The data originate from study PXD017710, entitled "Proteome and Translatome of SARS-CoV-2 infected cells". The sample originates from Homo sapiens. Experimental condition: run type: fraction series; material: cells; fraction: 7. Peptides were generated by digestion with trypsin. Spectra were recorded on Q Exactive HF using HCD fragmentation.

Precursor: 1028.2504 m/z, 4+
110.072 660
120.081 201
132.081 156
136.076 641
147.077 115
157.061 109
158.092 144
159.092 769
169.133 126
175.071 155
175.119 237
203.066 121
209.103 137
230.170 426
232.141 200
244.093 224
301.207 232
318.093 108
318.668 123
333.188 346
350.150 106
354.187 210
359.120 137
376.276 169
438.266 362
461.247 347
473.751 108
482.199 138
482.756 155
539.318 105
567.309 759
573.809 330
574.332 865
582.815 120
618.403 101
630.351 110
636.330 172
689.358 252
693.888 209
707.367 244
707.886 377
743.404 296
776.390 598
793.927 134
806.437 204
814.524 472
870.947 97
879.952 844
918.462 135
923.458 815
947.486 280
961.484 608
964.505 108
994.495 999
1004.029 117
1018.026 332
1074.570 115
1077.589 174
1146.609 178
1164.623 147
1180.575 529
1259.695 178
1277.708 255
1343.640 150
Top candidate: [+229.1629]-AHES[-18.0106]AVTGLSLHATGDYLLSSSDDQYWAFSDIQTGR
Confidence: 90%
Mods: a TMT 6/10/11-plex tag on the N-terminus and dehydration on S4
Elemental formula: C178[13C]4H270N47[15N]O61
Monoisotopic mass: 4108.9606 Da
Precursor error: +2.9 ppm
Intensity explained: 90%
Protein match: Pre-mRNA-processing factor 19 (PRPF19, Q9UMS4)
Location: 304-339
Protein's organism: Homo sapiens
Precursor neutral mass: 4108.972 Da
Order taken from the database: T7-G8, G15-D16, S20-Q25
Ions assigned: imm(H) at 110.072, imm(F) at 120.081, imm(Y) at 136.076, internal-SS-CO at 147.077, internal-SS-H2O at 157.061, y1-NH3 at 158.092, imm(W) at 159.092, internal-SS at 175.071, y1 at 175.119, internal-SD at 203.066, internal-HA at 209.103, whole tag at 230.170, y2 at 232.141, internal-DQ at 244.093, b1 at 301.207, internal-SDD at 318.093, b4 2+ at 318.668, y3 at 333.188, internal-YW at 350.150, b5 2+ at 354.187, internal-DDQ at 359.120, b2 at 438.266, y4 at 461.247, b8-H2O 2+ at 473.751, b8 2+ at 482.756, a3 at 539.318, b3 at 567.309, b10-H2O 2+ at 573.809, y5 at 574.332, b10 2+ at 582.815, b11-H2O 2+ at 630.351, b4 at 636.330, y6 at 689.358, b5 at 707.367, b12 2+ at 707.886, b13 2+ at 743.404, y7 at 776.390, b14 2+ at 793.927, b6 at 806.437, b16-H2O 2+ at 870.947, b16 2+ at 879.952, y8 at 923.458, b17 2+ at 961.484, b8 at 964.505, y9 at 994.495, b18 2+ at 1018.026, b19 2+ at 1074.570, b9 at 1077.589, b10-H2O at 1146.609, b10 at 1164.623, y10 at 1180.575, b11-H2O at 1259.695, b11 at 1277.708, y11 at 1343.640